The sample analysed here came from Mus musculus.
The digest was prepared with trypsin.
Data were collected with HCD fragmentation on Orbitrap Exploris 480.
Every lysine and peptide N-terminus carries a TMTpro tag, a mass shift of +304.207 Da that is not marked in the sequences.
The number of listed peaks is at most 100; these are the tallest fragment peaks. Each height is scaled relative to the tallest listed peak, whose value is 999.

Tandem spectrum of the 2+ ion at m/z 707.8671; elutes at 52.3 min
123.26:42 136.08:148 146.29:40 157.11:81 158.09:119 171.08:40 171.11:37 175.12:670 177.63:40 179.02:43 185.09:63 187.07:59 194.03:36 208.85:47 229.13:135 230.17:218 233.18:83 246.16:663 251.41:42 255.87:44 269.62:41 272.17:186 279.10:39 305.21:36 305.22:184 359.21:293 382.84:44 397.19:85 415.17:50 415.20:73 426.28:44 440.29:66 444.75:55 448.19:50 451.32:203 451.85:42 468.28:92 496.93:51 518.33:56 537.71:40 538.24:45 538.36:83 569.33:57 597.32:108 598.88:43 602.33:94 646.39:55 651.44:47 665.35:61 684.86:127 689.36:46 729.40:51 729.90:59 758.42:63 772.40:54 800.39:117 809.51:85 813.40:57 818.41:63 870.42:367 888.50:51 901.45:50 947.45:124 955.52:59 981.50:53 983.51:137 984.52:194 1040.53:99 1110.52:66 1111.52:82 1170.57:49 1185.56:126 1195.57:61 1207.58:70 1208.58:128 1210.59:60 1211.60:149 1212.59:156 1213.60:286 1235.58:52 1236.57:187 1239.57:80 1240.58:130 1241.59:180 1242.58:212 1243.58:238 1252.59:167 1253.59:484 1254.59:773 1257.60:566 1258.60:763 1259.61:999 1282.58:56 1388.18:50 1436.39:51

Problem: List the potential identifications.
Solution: YEEGSLQER
How sure: 0.90
Other candidates: YEESGLQER, probability 0.05
Two adjacent residues could be the other way round.

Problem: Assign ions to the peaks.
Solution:
imm(Y): 136.08
y1-H2O: 157.11
y1-NH3: 158.09
y1: 175.12
intact tag: 305.22
y3-NH3: 415.20
a1: 440.29
b1: 468.28
a2: 569.33
b2: 597.32
y6: 689.36
y7-H2O: 800.39
y7: 818.41
b5: 870.42
y8: 947.45
a6: 955.52
b6: 983.51

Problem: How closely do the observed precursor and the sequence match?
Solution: The calculated m/z comes out at 707.8603, for an error of +9.6 ppm.

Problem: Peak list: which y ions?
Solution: y1, y6, y7 and y8.

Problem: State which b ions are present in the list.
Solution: b1, b2, b5 and b6.

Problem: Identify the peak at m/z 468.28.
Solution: It is b1 at m/z 468.28: the first residue (Y), charge 1+.